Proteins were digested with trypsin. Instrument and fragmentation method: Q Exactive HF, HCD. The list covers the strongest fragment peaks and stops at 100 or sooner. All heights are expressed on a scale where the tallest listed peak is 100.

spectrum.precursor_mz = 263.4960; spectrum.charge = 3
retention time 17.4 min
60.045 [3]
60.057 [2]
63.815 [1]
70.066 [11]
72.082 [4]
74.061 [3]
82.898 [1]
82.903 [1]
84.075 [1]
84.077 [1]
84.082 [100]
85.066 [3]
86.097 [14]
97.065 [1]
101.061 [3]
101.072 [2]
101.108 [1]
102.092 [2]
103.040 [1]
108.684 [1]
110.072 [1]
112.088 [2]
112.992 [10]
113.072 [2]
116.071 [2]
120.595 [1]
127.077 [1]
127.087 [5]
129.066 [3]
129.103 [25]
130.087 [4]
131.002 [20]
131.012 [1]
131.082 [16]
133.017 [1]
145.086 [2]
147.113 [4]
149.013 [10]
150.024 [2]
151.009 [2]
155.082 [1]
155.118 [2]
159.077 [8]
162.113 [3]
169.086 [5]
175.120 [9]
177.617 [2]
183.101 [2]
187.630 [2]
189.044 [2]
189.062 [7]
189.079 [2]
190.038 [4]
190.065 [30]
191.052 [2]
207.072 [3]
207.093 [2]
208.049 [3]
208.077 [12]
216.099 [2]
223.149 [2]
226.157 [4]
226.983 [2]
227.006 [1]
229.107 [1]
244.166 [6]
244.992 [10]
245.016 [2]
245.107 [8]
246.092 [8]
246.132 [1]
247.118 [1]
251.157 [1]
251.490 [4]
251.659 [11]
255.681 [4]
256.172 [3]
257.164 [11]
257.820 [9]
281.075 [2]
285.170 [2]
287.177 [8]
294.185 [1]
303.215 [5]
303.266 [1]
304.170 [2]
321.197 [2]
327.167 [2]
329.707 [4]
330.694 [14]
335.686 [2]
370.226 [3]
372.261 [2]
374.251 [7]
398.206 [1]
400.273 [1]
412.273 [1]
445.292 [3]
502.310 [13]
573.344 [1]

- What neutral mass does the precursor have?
  First m/z − 1.00728, then × 3: 787.466 Da.

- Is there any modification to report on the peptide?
  No, none.

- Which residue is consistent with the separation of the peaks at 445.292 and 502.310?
  Measured gap 57.018 versus residue mass 57.021: a match to glycine (G).

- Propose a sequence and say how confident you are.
  KSAGAAKR
Probability correct: 0.99

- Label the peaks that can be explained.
  175.12 y1; 303.22 y2; 374.25 y3; 187.63 y3^2+; 445.29 y4; 223.15 y4^2+; 502.31 y5; 251.66 y5^2+; 573.34 y6; 330.69 y7^2+; 287.18 b3; 327.17 b4-NH3; 398.21 b5-NH3; 101.11 a1; 257.82 precursor-NH3^3+; 60.05 S immonium; 84.08 K-NH3 immonium; 112.09 R-NH3 immonium

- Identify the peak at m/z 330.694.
  The peak at m/z 330.694 is assigned to y7^2+, which represents the last 7 residues (SAGAAKR), charge 2+.